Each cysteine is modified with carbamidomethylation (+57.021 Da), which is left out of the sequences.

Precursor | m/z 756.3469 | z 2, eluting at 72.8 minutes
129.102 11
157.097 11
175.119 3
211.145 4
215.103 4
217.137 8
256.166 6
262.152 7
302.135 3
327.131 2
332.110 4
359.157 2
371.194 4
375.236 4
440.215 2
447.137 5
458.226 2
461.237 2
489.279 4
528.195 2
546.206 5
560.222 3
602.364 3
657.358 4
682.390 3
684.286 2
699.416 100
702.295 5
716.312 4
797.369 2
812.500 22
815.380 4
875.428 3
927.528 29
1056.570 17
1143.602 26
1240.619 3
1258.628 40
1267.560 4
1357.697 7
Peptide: MLNDYDWINAEK, 0.90
Mods: none
Formula: C67H98N16O22S
Intensity explained: 7%
Bonds covered: 3 of 11
Protein: Structural maintenance of chromosomes protein (Smc2, A0A9J7JAN7)
Residues: 934-945
Annotated peaks:
y1-18: 129.102
a2: 217.137
y4: 461.237
y7: 875.428
y10: 1267.560

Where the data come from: Organism of origin: Cricetulus griseus. Conditions of this sample: strain: CHO-K1GS (non-antibody producing); material: cell pellet; medium: CD FortiCHO with 4 mM L-glutamine; treatment: cycloheximide before harvest; dose: 100 µg/ml for 5 min; time: 96 h (exponential phase). Proteins were subjected to digestion with trypsin. Acquired on Orbitrap Eclipse with HCD.